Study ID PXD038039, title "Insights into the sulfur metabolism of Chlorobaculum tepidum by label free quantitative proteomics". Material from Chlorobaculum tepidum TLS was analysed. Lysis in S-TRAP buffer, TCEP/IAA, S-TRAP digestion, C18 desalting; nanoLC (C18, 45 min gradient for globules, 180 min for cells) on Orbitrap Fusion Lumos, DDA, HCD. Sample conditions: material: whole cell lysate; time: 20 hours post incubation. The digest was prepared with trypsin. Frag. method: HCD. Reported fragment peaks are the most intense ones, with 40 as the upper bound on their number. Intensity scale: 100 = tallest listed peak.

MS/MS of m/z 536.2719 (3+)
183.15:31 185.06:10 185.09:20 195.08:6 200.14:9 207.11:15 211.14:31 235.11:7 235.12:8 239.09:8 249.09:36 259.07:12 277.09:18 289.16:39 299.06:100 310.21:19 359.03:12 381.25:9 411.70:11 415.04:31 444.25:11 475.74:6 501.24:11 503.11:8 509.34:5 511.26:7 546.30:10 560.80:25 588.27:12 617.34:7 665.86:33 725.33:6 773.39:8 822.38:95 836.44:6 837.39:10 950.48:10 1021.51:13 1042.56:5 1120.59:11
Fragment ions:
289.16 y2
501.24 y4
588.27 y5
725.33 y6
822.38 y7
411.70 y7 2+
950.48 y8
475.74 y8 2+
1021.51 y9
511.26 y9 2+
1120.59 y10
560.80 y10 2+
617.34 y11 2+
665.86 y12 2+
444.25 y12 3+
277.09 b2
259.07 b2-H2O
1042.56 b10-CH4SO
249.09 a2
183.15 PI-CO internal
185.09 SP internal
200.14 AK internal
211.14 PI internal
235.12 PH internal
310.21 PIV internal
381.25 PIVA internal
509.34 PIVAK internal
Peptide call: M[+15.9949]EPIVAKPHSPDNR - secure
Mods: oxidation on M1
Chemical formula: C68H111N21O22S
Precursor error: +0.3 ppm
Matched intensity: 68%
Cleavages seen: 10 of 13
From protein: 3-isopropylmalate dehydratase, large subunit, putative (CT0614, Q8KER8)
Organism: Chlorobaculum tepidum
Neutral mass: 1605.794 Da
Residues whose order the peaks leave open: M1-E2, P11-D12, N13-R14